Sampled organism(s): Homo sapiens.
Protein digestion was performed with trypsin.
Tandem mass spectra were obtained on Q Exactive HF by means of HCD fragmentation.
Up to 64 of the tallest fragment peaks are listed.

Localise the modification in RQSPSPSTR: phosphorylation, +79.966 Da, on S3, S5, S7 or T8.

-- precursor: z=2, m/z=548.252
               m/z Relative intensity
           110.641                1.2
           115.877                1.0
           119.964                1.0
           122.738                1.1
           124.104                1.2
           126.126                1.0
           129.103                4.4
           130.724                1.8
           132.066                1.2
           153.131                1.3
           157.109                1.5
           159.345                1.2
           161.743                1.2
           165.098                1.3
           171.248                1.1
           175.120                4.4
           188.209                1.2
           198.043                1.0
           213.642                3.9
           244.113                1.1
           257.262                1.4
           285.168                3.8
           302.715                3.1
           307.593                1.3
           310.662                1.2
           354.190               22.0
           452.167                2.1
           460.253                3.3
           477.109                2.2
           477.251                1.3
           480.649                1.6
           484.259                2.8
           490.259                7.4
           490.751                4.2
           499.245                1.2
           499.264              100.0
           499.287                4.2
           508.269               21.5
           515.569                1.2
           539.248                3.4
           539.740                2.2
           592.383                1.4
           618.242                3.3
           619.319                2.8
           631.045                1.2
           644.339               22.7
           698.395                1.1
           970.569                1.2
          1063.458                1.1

A modification at S3 accounts for b3 at 452.167 and y6 at 644.339, whereas one at S5 does not. Checked against b3 at 452.167, y4 at 460.253 and y6 at 644.339: S3 fits, no fit for S7. The assignment to S3 agrees with b3 at 452.167, y4 at 460.253 and y6 at 644.339, while the assignment to T8 does not. So it is S3: RQS[Phospho]PSPSTR.

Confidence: probable
Peak annotations: 499.264 precursor-H3PO4 2+, 644.339 y6, 354.190 b3-H3PO4, 175.120 y1, 285.168 b2, 539.248 precursor-H2O 2+, 618.242 b5-H2O, 460.253 y4, 539.740 precursor-NH3 2+, 452.167 b3, 157.109 y1-H2O